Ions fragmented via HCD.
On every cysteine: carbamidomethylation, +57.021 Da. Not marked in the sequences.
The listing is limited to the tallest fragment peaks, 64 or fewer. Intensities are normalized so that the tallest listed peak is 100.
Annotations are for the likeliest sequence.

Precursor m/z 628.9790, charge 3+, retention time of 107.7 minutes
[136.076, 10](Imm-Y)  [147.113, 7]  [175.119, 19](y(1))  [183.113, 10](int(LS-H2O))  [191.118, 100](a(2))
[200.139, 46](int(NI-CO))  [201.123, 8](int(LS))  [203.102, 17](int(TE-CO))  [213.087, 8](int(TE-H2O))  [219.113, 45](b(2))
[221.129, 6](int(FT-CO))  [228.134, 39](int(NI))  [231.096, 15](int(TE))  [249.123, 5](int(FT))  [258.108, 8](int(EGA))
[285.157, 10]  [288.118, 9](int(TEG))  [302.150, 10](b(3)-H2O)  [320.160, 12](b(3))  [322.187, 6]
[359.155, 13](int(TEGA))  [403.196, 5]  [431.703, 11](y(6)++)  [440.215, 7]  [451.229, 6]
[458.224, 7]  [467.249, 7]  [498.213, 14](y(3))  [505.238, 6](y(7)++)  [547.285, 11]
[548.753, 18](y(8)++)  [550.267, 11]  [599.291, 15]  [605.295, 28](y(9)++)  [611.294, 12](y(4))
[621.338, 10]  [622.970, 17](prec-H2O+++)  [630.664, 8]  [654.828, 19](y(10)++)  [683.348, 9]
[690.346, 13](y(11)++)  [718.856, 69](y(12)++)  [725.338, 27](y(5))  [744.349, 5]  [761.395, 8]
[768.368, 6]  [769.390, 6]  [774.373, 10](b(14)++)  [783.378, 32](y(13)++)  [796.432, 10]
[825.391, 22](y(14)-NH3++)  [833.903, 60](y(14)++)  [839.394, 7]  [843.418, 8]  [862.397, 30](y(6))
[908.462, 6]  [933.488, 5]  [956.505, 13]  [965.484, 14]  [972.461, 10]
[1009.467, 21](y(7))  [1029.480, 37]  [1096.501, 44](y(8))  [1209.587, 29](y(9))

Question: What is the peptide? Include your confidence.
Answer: AFTEGAVLSFHNICYR
How sure: very likely, 90%

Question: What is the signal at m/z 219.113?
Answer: m/z: 219.113 | Ion: b(2) | Description: the first 2 residues (AF), charge 1+

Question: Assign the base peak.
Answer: The ion observed at m/z 191.118 is a(2). It represents the first 2 residues (AF), charge 1+, minus CO.